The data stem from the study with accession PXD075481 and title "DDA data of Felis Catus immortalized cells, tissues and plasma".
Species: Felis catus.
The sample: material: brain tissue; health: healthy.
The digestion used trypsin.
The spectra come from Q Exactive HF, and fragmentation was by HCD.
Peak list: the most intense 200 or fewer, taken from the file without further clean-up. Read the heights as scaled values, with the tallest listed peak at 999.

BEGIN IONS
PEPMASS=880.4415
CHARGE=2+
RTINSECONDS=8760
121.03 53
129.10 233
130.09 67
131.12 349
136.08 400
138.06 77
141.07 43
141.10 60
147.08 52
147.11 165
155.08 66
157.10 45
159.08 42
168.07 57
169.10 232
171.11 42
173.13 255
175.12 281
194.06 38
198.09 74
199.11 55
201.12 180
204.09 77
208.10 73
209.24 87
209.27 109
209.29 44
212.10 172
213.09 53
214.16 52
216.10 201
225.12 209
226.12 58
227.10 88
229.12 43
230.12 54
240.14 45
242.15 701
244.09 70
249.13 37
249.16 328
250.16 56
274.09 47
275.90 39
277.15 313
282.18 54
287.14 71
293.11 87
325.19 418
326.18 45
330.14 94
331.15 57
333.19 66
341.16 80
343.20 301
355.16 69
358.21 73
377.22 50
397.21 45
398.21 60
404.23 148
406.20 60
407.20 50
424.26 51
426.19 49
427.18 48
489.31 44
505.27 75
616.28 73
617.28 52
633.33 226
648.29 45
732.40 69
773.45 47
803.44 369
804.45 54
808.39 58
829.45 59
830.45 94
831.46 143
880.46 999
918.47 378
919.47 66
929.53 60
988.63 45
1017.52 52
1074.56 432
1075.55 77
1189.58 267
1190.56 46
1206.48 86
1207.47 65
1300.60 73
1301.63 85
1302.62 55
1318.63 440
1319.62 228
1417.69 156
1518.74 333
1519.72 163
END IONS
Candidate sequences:
1. LQTVEDGVDAVQTASAR (confidence 99%)
PTMs: none | Molecular formula: C72H122N22O29 | Precursor mass error: -3.6 ppm | Explained intensity: 50% | Protein's organism: Felis catus | Precursor neutral mass: 1758.868 Da | Order not fixed by the main ion series: L1-Q2, S15-A16
Interpreted peaks:
b2+: 242.15
y13+: 1318.63
y11+: 1074.56
b3-H2O+: 325.19
y9+: 918.47
y8+: 803.44
y15+: 1518.74
b3+: 343.20
y1+: 175.12
y12+: 1189.58
int TV-CO: 173.13
int GV-CO: 129.10
y13+ M+1: 1319.62
y6+: 633.33
b2-NH3+: 225.12
int TV: 201.12
int QT-H2O: 212.10
y14+: 1417.69
y4+: 404.23
y5+: 505.27
y13-H2O+: 1300.60
y7+: 732.40
y9+ M+1: 919.47
y3+: 333.19
int QT: 230.12
y8+ M+1: 804.45
y10+: 1017.52
a2+: 214.16
b4-H2O+: 424.26
int GV: 157.10
b3-NH3+: 326.18
int VE: 229.12
int AS-H2O: 141.07
int AV: 171.11
int AS: 159.08